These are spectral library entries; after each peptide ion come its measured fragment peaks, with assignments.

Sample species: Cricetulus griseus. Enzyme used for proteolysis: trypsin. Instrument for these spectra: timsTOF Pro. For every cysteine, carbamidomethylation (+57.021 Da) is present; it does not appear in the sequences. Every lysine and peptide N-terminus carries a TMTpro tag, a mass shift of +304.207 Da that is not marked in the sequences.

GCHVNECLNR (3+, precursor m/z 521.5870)
102.050,8
110.072,100 H immonium
164.115,8
175.119,7 y1
181.060,4
183.080,3
199.076,3
201.084,2
209.141,1
214.116,3
216.097,1
223.158,5
229.143,7
231.064,14
238.088,1
244.091,1
253.238,43
255.112,4
255.249,48
257.250,52
261.270,43
263.278,46
265.284,48
272.078,2
293.155,5
299.154,4
305.214,1 whole tag
313.112,7
321.083,4
334.238,1 a1
337.185,5
343.166,1
362.236,7 b1
380.193,1
385.198,1
391.126,3
402.241,2 y3
404.127,3
417.104,1
431.258,3
451.162,1
453.162,3
470.194,2
494.271,15 a2
535.273,2
545.245,2 y4-NH3
562.283,4 y4
569.287,1
595.255,2
631.328,6 a3
659.329,2 b3
691.321,4 y5
694.357,1
721.360,2
775.213,1
788.330,4 y6-NH3
805.361,18 y6
816.332,2
887.405,1 y7-NH3
904.428,7 y7
1009.449,2
1041.486,2 y8
1044.598,1
1079.630,2
Reliability: secure

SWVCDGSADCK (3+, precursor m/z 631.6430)
110.064,11
116.026,15
136.080,6
158.077,3
159.092,21 W immonium
170.061,4
173.152,3
185.047,3
187.085,2
203.062,4
224.098,3
251.250,66
255.251,82
257.254,85
259.257,86
263.275,100
265.282,96
277.100,8
279.064,4
281.126,4
285.076,4
287.135,6
289.107,7
309.167,5
313.114,5
333.094,10
341.088,5
358.216,4
371.071,5
376.287,5
377.177,3
388.303,3
392.248,14 b1
404.283,7
451.322,14 y1
459.332,3
461.304,14
522.365,2
548.331,7
550.330,11 a2
560.325,6 b2-H2O
577.311,2
578.323,33 b2
609.428,4
611.348,14 y2
617.393,5
627.375,9
645.388,19
649.401,8 a3
676.400,2
677.394,29 b3
726.371,10 y3
727.413,3
729.411,2
730.481,7
748.439,5
758.471,17
797.431,4
811.439,2
829.506,7
913.494,3
953.457,3
1122.222,4
1264.708,2
Reliability: secure